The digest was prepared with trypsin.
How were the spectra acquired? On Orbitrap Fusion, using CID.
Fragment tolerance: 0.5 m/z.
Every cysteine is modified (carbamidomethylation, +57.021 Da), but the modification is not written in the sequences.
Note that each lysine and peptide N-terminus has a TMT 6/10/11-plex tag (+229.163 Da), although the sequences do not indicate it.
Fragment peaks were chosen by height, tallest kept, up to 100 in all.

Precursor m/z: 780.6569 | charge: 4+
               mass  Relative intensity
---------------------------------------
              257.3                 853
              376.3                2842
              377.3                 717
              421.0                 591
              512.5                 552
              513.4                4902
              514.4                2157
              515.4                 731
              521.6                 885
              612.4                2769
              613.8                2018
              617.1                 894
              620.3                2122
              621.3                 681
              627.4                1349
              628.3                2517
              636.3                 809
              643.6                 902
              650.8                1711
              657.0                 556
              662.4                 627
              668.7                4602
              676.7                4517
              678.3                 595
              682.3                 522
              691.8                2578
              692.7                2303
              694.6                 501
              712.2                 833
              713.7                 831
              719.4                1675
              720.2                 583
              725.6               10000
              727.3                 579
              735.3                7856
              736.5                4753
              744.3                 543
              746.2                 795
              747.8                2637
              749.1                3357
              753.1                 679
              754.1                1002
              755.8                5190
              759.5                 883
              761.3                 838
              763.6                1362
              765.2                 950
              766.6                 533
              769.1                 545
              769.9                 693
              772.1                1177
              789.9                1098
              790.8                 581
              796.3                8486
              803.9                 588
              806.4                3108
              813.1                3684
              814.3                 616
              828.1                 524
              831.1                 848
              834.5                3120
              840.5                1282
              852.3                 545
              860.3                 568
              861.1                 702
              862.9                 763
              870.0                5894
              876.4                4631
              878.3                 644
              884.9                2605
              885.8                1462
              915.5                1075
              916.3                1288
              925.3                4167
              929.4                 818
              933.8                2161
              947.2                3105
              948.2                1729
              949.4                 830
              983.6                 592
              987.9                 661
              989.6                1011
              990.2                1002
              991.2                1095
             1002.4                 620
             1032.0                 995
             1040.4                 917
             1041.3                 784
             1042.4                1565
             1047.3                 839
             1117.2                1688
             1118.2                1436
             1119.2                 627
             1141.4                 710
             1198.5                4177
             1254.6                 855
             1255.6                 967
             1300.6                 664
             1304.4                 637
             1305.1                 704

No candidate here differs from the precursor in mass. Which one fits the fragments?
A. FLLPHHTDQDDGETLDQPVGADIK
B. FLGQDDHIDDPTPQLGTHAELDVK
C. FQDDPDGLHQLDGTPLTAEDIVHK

C, peptide FQDDPDGLHQLDGTPLTAEDIVHK.

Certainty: confident
Matched peaks:
ion	m/z
y4	725.6
b4	735.3
y12^2	755.8
y2	513.4
y16^3	668.7
y10^2	676.7
b20^2	1198.5
y13^2	813.1
b13^2	834.5
y1	376.3
y3	612.4
b14^2	884.9
b10^2	691.8
y15^2 or b15^2	933.8
y2 iso1	514.4
b3	620.3
y19^3	763.6
y5	840.5
y23^3 or b23^3	915.5
b16^2	990.2
y7 or b17^2	1040.4
y2^2	257.3
b6-H2O	929.4
b3 iso1	621.3
b22^2	1304.4
y5^2	421.0